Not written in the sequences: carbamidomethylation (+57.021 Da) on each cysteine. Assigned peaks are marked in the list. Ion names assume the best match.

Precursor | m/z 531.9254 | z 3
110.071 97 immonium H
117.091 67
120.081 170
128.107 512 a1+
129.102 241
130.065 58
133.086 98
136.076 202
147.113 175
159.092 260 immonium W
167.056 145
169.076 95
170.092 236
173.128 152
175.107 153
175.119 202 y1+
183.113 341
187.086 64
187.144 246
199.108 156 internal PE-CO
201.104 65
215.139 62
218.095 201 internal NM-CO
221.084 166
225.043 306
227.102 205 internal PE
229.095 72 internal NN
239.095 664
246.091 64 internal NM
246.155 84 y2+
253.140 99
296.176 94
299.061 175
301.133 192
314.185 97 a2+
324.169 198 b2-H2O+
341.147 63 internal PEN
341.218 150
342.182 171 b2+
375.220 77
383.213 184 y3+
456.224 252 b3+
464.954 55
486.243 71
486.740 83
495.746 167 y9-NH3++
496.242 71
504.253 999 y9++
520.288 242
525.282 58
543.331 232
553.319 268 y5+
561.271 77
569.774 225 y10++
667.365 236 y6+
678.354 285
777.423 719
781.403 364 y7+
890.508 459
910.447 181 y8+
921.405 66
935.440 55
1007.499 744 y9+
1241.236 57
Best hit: [Acetyl]-LWNMPENNGLHAR
Confidence: 99%
PTMs: acetylation on the N-terminus
Theoretical neutral mass: 1592.7518 Da
Precursor mass error: +1.6 ppm
Intensity explained: 46%
Cleavages seen: 10 of 12
Protein match: Lariat debranching enzyme (DBR1, Q9UK59)
Protein's organism: Homo sapiens
Order taken from the database: L1-W2, G9-L10

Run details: Organism: Homo sapiens. Protease for the digest: trypsin. The technique used to fragment the peptides was HCD.